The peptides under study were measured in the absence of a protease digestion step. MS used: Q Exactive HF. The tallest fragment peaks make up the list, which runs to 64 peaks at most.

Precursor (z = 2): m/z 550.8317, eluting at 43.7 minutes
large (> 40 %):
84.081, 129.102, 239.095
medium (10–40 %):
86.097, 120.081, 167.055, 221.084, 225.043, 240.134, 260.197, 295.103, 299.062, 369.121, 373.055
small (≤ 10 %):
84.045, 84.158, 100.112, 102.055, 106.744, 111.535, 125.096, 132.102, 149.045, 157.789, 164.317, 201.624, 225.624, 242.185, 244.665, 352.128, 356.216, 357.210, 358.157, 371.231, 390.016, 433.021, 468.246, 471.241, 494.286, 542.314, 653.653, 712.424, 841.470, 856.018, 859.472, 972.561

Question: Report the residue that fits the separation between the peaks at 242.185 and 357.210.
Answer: The observed gap, 115.025, agrees with the residue mass of aspartate (D), 115.027.

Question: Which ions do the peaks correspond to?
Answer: 84.081 [imm K-NH3] | 86.097 [imm L/I] | 260.197 [y2] | 132.102 [y1] | 859.472 [y7] | 841.470 [b7] | 712.424 [b6] | 972.561 [y8] | 242.185 [b2] | 84.045 [imm E-H2O] | 102.055 [imm E] | 542.314 [parent-NH3++] | 356.216 [int. ELL] | 357.210 [b3] | 471.241 [int. LDEL] | 468.246 [b4-H2O] | 371.231 [y3-H2O]

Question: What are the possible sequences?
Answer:
  KLDELLEKL - high, 99%

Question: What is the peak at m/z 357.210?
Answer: Ion b3 is the peak at m/z 357.210: the first 3 residues (KLD), charge 1+.